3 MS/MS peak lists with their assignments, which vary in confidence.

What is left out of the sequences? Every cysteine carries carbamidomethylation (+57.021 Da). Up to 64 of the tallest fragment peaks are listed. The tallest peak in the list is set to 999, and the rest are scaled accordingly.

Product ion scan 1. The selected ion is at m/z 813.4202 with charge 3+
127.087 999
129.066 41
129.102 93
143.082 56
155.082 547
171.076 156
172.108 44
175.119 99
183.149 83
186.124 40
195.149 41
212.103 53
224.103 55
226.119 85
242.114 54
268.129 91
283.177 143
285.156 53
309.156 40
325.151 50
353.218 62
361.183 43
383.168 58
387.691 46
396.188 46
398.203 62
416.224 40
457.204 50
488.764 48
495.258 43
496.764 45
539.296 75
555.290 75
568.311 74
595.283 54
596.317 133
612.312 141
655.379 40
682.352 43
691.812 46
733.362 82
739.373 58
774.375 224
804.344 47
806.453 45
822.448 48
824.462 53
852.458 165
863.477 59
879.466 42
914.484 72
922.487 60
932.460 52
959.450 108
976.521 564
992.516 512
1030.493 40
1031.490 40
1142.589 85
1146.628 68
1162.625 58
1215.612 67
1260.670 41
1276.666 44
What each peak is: none made
Peptide call: no confident match

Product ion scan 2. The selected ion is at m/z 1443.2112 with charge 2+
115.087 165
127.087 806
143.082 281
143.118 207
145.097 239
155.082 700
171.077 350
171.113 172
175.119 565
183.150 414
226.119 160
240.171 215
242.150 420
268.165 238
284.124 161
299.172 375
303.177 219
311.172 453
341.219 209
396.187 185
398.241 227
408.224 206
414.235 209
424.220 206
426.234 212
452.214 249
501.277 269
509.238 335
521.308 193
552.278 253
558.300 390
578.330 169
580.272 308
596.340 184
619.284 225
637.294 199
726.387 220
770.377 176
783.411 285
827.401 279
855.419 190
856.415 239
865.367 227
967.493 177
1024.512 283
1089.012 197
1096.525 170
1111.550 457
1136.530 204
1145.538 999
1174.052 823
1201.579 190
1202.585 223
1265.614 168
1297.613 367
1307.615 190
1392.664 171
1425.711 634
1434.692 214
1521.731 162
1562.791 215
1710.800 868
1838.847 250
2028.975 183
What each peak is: y1 = 175.119, y3 = 303.177, y5 = 501.277, y6 = 558.300, y8 = 726.387, y9 = 783.411, y11 = 967.493, y12 = 1024.512, y13 = 1111.550, y15 = 1297.613, y16 = 1425.711, y19 = 1710.800, y21 = 1838.847, y25++ = 1089.012, y26++ = 1145.538, y27++ = 1174.052, y30++ = 1307.615, b2 = 171.113, b5 = 426.234, b7 = 596.340, y26-H2O++ = 1136.530, b4-H2O = 311.172, b5-H2O = 408.224, b6-H2O = 521.308, b7-H2O = 578.330, a2 = 143.118, a5 = 398.241, parent-NH3++ = 1434.692, int(GP-CO) = 127.087, int(GP(ox)-CO) = 143.082, int(GP) = 155.082, int(GP(ox)) = 171.077, int(GPA) = 226.119, int(GPI) = 268.165, int(GP(ox)P(ox)) = 284.124, int(P(ox)GPAG) = 396.187, int(PAGPT) = 424.220, int(P(ox)P(ox)GPA) = 452.214, int(P(ox)P(ox)GPAG) = 509.238
Peptide call: GLTGPIGP(ox)P(ox)GPAGAP(ox)GDKGESGPSGPAGPTGAR
Match probability: 60%
Competing matches: GLTGPIGPP(ox)GP(ox)AGAP(ox)GDKGESGPSGPAGPTGAR 10%
The fragments leave the site open.

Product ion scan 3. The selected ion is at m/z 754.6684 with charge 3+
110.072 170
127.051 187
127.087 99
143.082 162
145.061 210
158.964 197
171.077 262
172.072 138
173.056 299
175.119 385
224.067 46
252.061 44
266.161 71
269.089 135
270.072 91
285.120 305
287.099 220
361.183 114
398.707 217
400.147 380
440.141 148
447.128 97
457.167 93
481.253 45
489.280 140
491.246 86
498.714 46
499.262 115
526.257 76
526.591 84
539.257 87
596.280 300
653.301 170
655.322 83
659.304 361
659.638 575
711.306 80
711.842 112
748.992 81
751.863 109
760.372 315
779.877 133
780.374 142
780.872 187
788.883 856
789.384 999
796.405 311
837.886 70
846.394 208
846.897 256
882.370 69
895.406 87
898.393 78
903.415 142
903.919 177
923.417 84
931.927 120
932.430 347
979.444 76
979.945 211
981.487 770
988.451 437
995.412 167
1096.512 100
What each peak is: y1 = 175.119, y3 = 361.183, y4 = 489.280, y7 = 796.405, y7++ = 398.707, y9 = 981.487, y9++ = 491.246, y10 = 1096.512, y12++ = 655.322, y13++ = 711.842, y14++ = 760.372, y15++ = 788.883, y16++ = 846.394, y17++ = 903.415, y18++ = 931.927, y19++ = 988.451, y19+++ = 659.304, b2 = 173.056, b3 = 287.099, b4 = 400.147, b5 = 457.167, y14-NH3++ = 751.863, y15-H2O++ = 779.877, y15-NH3++ = 780.374, y16-NH3++ = 837.886, y18-NH3++ = 923.417, y19-H2O++ = 979.444, y19-NH3++ = 979.945, b3-H2O = 269.089, b3-NH3 = 270.072, b5-NH3 = 440.141, a2 = 145.061, parent-NH3+++ = 748.992, int(P(ox)G-CO) = 143.082, int(P(ox)G) = 171.077, int(GN) = 172.072, int(HK) = 266.161, int(GNP(ox)) = 285.120, int(PP(ox)GRD) = 539.257, int(PP(ox)GRDG) = 596.280, immonium H = 110.072, y19+++ isotope = 659.638, y15-NH3++ isotope = 780.872, y15++ isotope = 789.384, y16++ isotope = 846.897, y17++ isotope = 903.919
Peptide call: DGNP(ox)GNDGPP(ox)GRDGQP(ox)GHKGER
Match probability: 75%

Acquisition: Sampled organism(s): Homo sapiens. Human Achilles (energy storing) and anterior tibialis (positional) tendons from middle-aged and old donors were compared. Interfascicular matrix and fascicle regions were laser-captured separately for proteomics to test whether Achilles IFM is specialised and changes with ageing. The enzyme used for digestion was trypsin. These spectra were measured on Q Exactive.